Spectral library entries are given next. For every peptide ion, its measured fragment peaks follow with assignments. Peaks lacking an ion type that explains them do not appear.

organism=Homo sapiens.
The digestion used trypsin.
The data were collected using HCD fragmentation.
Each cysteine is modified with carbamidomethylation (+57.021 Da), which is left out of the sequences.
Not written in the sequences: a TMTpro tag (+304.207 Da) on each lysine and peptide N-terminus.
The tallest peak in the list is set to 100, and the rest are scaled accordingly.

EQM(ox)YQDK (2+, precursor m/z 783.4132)
peak_mz=305.2154, int=20, id=intact tag
peak_mz=406.2632, int=7, id=a(1)
peak_mz=434.2589, int=24, id=b(1)
peak_mz=451.3231, int=29, id=y(1)
peak_mz=534.3219, int=9, id=a(2)
peak_mz=562.3157, int=20, id=b(2)
peak_mz=566.3467, int=15, id=y(2)
peak_mz=645.3557, int=9, id=b(3)-CH4SO
peak_mz=694.4071, int=12, id=y(3)
peak_mz=751.4110, int=100, id=prec-CH4SO 2+
peak_mz=808.4195, int=14, id=b(4)-CH4SO
peak_mz=857.4687, int=15, id=y(4)
peak_mz=940.5092, int=10, id=y(5)-CH4SO
peak_mz=1051.5093, int=20, id=b(6)-CH4SO
Reliability: 99%